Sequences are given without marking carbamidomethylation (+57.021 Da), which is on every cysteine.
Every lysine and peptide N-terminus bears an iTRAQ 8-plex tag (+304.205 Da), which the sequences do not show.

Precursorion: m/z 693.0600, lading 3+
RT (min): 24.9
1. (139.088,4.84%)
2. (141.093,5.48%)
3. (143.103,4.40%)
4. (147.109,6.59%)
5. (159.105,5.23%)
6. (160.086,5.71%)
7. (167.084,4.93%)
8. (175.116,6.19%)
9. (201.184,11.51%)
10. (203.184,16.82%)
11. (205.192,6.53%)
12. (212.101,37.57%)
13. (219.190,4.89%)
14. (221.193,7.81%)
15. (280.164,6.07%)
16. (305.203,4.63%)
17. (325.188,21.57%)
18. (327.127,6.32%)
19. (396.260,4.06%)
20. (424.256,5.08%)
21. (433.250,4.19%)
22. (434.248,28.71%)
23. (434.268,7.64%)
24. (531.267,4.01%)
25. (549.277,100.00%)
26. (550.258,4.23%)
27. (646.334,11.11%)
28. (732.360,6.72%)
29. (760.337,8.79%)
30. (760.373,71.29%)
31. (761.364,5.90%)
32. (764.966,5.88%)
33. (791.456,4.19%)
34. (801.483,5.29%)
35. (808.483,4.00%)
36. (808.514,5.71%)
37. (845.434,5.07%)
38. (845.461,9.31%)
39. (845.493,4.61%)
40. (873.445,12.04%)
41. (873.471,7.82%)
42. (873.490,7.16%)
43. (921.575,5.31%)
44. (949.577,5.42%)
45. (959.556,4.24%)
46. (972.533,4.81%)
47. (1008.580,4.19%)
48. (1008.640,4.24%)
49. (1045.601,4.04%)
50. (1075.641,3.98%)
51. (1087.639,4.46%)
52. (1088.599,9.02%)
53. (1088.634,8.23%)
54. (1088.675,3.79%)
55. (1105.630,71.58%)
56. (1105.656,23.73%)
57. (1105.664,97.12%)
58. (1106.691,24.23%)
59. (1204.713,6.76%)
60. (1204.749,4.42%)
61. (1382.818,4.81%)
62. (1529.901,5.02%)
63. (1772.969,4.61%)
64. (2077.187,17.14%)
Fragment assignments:
y1 +R	175.116
y4 +SNK	808.483
y5 +I	921.575
y7 +PS	1105.664
y8 +V	1204.749
y11 2+ +PNL	764.966
b1 +E	434.248
b2 +D	549.277
b3 +P	646.334
b4 +N	760.373
b5 +L	873.471
b6 +V	972.533
y4-NH3	791.456
y7-H2O	1087.639
y7-NH3	1088.634
b2-H2O	531.267
a5	845.461
p	2077.187
int. PN	212.101
int. PNL	325.188
int. DPN	327.127
int. PNLV	424.256
Likeliest peptide: EDPNLVPSISNKR
Confidence in the match: almost certain, 99%
Modified residues: only the fixed ones
Calculated monoisotopic mass: 2076.1789 Da
Precursor mass error: -10.0 ppm
Bond coverage: 9 of 12
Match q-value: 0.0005

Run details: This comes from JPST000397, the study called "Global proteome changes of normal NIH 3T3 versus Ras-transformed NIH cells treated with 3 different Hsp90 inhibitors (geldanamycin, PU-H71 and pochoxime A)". The sample analysed here came from Mus musculus. An isogenic pair of normal and Ras-transformed NIH-3T3 mouse fibroblasts was used to test how three chemically different Hsp90 inhibitors (geldanamycin, PU-H71, pochoxime A) change the proteome, and whether transformed cells are more sensitive. Cells were treated at IC25 doses or with DMSO for 24 h, and the eight conditions were multiplexed with iTRAQ 8-plex in three biological experiments, each fractionated before LC-MS/MS. Sample conditions: material: cultured fibroblast cells; time: 24 h treatment; medium: DMEM with 10% fetal bovine serum; mixed in run: normal NIH-3T3 and Ras-transformed NIH-3T3 cells treated with vehicle (DMSO), geldanamycin, PU-H71 or pochoxime A. Cleavage enzyme: trypsin. Spectrometer: TripleTOF 5600.